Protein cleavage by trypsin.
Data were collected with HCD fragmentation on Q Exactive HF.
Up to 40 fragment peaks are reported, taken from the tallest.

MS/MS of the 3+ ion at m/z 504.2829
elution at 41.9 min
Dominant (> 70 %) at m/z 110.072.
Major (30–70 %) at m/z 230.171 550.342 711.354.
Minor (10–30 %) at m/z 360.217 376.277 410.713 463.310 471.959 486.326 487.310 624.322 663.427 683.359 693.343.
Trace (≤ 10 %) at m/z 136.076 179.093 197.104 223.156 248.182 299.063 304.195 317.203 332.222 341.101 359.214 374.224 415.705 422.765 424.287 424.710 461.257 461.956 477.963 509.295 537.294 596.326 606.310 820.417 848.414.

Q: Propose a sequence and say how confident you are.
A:
* (tmt)-GSYSSHISSK(tmt) (prob. 0.99)

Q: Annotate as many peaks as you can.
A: 110.072 [immonium H], 550.342 [y3], 711.354 [b5], 230.171 [intact tag], 663.427 [y4], 693.343 [b5-H2O], 624.322 [b4], 463.310 [y2], 683.359 [a5], 376.277 [y1], 424.710 [b6^2], 415.705 [b6-H2O^2], 537.294 [b3], 848.414 [b6], 374.224 [b2], 606.310 [b4-H2O], 223.156 [y2-H2O^2], 509.295 [a3], 136.076 [immonium Y], 596.326 [a4], 820.417 [a6]

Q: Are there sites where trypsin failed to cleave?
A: No site was missed.

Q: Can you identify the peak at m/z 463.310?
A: m/z: 463.310 | Ion: y2 | Description: the last 2 residues (SK), charge 1+

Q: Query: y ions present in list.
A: y1, y2, y3 and y4.